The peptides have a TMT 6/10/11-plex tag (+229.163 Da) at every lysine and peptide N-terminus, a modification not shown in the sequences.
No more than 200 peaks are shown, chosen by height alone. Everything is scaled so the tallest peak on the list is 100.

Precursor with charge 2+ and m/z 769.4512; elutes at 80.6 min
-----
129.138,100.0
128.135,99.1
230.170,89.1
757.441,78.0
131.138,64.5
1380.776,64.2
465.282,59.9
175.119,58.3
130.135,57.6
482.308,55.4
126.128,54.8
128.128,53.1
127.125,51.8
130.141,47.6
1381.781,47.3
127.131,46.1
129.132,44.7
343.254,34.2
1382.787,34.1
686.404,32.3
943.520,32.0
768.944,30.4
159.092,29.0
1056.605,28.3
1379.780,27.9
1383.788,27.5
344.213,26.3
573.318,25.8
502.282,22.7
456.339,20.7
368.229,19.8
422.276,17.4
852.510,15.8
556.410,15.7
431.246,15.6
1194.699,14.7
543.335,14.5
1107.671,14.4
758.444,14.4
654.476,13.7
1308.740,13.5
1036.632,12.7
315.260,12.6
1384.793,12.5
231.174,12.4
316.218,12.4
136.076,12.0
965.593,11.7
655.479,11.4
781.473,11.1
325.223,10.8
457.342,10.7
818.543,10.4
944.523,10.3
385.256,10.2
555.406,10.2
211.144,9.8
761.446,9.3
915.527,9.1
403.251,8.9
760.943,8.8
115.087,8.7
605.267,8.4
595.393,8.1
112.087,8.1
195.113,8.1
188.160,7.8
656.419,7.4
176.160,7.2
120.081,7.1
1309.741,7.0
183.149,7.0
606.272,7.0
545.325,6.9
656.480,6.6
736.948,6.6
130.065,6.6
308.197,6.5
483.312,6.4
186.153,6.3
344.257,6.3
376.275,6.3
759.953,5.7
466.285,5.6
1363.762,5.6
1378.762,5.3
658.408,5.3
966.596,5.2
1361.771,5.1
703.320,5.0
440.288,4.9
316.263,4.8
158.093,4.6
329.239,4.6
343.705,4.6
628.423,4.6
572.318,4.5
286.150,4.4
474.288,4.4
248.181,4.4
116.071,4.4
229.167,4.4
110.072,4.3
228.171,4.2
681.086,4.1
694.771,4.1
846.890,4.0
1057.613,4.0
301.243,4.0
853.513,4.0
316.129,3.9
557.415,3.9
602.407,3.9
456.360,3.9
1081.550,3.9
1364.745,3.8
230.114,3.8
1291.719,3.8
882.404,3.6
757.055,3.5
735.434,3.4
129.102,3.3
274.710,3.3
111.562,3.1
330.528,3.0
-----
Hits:
  NSAALAWLPPLR [confident]
Explained intensity: 68%
Bond coverage: 10 of 11
Precursor neutral mass: 1536.888 Da
Residues the ladder does not order: P10-L11
Peak assignments: immonium R-NH3 112.087, reporter ion 126.128, reporter ion 127.125, reporter ion 127.131, reporter ion 128.128, reporter ion 128.135, reporter ion 129.132, reporter ion 129.138, reporter ion 130.135, reporter ion 130.141, reporter ion 131.138, y1-NH3 158.093, immonium W 159.092, y1 175.119, int(LP-CO) 183.149, int(PP) 195.113, int(LP) 211.144, int(SAA) 230.114, intact tag 230.170, intact tag M+1 231.174, int(LPP) 308.197, a1 316.218, b1 344.213, y3-NH3 368.229, y3 385.256, a2 403.251, b2 431.246, y4-NH3 465.282, y4-NH3 M+1 466.285, a3 474.288, y4 482.308, y4 M+1 483.312, b3 502.282, a4 545.325, b4 573.318, y5 595.393, a5 658.408, b5 686.404, b6 757.441, b6 M+1 758.444, p-NH3 2+ 760.943, p-NH3 2+ M+1 761.446, y6 781.473, y7 852.510, y7 M+1 853.513, a7 915.527, b7 943.520, b7 M+1 944.523, y8 965.593, y8 M+1 966.596, y9 1036.632, b8 1056.605, b8 M+1 1057.613, y10 1107.671, y11 1194.699

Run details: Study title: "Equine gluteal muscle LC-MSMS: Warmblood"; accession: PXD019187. Biological source: Equus caballus. Snap-frozen gluteal muscle in RIPA buffer; FASP trypsin digest; C18 desalting; TMT10 labelling, pooled; OFFGEL fractionation into 12 fractions; EASY-nLC 1200 C18 nano-LC; Q Exactive HF-X, top 20 HCD. Sample details: strain: Warmblood; material: gluteus medius muscle; mixed groups: myofibrillar myopathy and control horses in one TMT10 set; extract: RIPA buffer protein extract, tryptic peptides. The digestion used trypsin.